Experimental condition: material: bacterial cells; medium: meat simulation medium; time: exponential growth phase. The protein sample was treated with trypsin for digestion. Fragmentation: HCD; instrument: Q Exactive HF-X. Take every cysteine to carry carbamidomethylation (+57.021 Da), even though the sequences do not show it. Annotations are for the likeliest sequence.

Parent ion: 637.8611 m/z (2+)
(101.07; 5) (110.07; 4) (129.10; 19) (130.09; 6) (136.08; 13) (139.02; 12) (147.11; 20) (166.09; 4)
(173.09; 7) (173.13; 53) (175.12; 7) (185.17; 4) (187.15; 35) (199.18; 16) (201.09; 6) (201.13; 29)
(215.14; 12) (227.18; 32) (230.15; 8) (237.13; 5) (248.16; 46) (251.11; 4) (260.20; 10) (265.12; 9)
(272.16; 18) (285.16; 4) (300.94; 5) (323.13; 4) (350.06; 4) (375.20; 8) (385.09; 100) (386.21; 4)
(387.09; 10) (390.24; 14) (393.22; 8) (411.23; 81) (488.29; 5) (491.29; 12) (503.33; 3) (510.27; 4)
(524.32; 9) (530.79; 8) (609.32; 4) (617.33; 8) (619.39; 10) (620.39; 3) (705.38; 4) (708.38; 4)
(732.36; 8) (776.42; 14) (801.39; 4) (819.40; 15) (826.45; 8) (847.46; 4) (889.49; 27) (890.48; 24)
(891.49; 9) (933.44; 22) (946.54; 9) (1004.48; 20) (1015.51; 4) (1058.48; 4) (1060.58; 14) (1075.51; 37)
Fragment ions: 187.15 (a2), 889.49 (y8), 147.11 (y1), 129.10 (y1-H2O), 1060.58 (y10), 776.42 (y7), 215.14 (b2), 260.20 (y2), 946.54 (y9), 530.79 (y10++), 130.09 (y1-NH3), 386.21 (b4), 705.38 (y6), 1015.51 (b10), 503.33 (y4)
Match: TINGIASDKDLK
How sure: very strong, 99%
Competing matches: none found
Calculated mass: 1273.6878 Da | Error: +15.6 ppm | Intensity explained: 21% | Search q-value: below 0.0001 | Observed mass: 1273.708 Da | Residues the ladder does not order: T1-I2, S7-D8, K9-D10